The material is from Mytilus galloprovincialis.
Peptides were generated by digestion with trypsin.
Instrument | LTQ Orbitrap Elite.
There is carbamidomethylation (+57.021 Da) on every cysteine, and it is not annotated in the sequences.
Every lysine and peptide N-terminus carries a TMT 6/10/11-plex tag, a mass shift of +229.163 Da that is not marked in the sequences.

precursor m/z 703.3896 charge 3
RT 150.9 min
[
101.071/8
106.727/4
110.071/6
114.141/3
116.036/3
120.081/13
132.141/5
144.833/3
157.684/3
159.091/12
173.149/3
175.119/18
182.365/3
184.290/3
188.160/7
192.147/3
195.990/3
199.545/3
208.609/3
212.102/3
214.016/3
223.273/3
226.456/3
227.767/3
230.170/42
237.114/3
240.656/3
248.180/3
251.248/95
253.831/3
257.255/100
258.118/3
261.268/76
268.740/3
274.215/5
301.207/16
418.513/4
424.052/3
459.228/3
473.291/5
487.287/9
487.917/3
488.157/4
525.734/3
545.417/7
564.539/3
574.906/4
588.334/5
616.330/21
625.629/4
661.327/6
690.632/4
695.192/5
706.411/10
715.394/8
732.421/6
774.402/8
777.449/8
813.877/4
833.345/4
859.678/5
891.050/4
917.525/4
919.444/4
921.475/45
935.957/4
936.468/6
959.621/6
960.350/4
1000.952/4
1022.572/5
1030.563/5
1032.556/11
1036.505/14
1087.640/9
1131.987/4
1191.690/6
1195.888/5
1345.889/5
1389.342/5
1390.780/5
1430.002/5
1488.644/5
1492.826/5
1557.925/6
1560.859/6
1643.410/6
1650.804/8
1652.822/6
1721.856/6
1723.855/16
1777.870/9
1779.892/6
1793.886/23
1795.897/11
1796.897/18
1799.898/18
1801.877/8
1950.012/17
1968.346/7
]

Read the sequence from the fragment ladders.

Precursor record: m/z 703.3896 | charge 3+ | neutral mass 2107.147 Da.

y series, read from the C-terminus, beginning at water plus a proton (19.018):
y1 175.119: +156.101 = R
y? 661.327: +486.208 = residues left unassigned
y? 774.402: +113.075 = L/I
y? 921.475: +147.073 = F
y? 1036.505: +115.030 = D
y? 1492.826: +456.321 = a gap that fits K(+229.16) + V (order open)
Step from the last y ion to MH+: 615.33 = residues left unassigned

b ions: N-terminus first, starting mass one proton (1.007):
b1 301.207: +300.200 = A with the terminal +229.16
b2 487.287: +186.080 = W
b3 616.330: +129.043 = E
b4 715.394: +99.064 = V

Joining the ladders at b 715.394 and y 1036.505: 357.26 = K(+229.16)

So far the sequence reads AWEVKDFL[486.208]R, with masses in place of the unread parts. Mass does not tell L from I, so L stands for either.

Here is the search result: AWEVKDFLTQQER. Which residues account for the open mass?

Gap 486.208 -> TQQE (486.207)
Total: 2107.147 Da calculated, 2107.147 Da from the precursor.

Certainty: very high
What each peak is:
- y7, 921.475
- whole tag, 230.170
- b3, 616.330
- y1, 175.119
- b1, 301.207
- y8, 1036.505
- F immonium, 120.081
- W immonium, 159.091
- b2, 487.287
- y6, 774.402
- Q immonium, 101.071
- b4, 715.394
- y5, 661.327
- a3, 588.334
- y10, 1492.826